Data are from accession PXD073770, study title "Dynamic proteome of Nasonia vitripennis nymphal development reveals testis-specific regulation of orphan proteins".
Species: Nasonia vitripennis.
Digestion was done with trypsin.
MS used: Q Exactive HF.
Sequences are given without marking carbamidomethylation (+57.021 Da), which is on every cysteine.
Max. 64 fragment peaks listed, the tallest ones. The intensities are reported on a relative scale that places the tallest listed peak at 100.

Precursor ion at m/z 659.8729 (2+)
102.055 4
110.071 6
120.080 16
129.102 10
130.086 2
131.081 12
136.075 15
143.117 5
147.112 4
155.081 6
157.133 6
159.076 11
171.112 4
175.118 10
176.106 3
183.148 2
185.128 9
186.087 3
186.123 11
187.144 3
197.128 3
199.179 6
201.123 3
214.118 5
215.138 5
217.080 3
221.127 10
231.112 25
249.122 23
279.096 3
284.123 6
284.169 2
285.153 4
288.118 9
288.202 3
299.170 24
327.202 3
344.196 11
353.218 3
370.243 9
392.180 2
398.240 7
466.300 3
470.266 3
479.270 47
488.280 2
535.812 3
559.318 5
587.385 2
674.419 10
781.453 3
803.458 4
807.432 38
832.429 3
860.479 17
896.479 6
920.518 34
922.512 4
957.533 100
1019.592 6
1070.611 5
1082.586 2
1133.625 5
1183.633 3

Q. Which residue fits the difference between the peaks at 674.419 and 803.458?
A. Subtraction gives 129.039, which matches the residue mass of glutamate (E) (129.043).

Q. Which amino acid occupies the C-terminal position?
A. Arginine, i.e. R.

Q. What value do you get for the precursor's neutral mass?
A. 1317.731 Da, from (m/z − 1.00728) × 2.

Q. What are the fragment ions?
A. 102.055 immonium E, 120.080 immonium F, 155.081 internal-PG, 175.118 y1, 187.144 internal-TI-CO, 197.128 internal-TI-H2O, 201.123 internal-SL, 215.138 internal-TI, 217.080 internal-ES, 221.127 a2, 231.112 b2-H2O, 249.122 b2, 284.123 internal-PGE, 288.202 y2, 344.196 b3-H2O, 370.243 y3-NH3, 470.266 y9-H2O++, 479.270 y9++, 535.812 y10++, 587.385 y5, 674.419 y6, 803.458 y7, 860.479 y8, 957.533 y9, 1070.611 y10

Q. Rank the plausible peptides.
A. FTIPGESSLVLR
Posterior probability: 99%
Not ruled out: none close
Another precursor seems to contribute: SAEIYDITSVDGLDVIHK/3 at m/z 659.01, with 147.112 y1, 159.076 b2, 284.169 y2, 288.118 b3, 781.453 y7, 896.479 y8, 1082.586 y10, 1183.633 y11